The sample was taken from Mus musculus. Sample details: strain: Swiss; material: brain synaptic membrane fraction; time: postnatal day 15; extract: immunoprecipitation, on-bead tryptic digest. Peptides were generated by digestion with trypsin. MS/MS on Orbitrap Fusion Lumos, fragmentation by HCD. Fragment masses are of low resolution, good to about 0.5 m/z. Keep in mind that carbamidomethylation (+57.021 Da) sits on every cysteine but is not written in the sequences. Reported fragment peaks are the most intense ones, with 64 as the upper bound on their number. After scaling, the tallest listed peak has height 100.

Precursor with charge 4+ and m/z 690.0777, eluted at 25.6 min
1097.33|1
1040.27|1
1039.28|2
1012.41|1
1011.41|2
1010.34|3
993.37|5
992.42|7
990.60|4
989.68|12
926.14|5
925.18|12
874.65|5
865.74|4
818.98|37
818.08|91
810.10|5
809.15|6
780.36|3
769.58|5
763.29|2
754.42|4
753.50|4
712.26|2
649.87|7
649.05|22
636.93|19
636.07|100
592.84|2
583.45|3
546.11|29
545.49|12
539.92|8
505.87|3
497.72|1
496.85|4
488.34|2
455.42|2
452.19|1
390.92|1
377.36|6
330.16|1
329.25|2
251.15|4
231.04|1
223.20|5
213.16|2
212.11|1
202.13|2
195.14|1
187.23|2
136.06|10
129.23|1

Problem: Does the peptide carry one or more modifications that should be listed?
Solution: Negative.

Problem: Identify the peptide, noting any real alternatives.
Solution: YSNSDNVETIPNSGHMEEPRKPQK
P(correct): 0.99
Other candidates: nothing close

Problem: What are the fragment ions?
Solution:
imm(Y)	136.06
a2	223.20
b2	251.15
y6++	377.36
y15+++	583.45
y12++	712.26
y6	753.50
b7-NH3	763.29
b7	780.36
y14++	818.08
y15++	874.65
y16++	925.18
y17++	989.68
b9-H2O	992.42
b9	1010.34
y18++	1039.28

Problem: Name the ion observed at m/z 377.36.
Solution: The annotation at m/z 377.36 is y6++, which stands for the last 6 residues (PRKPQK), charge 2+.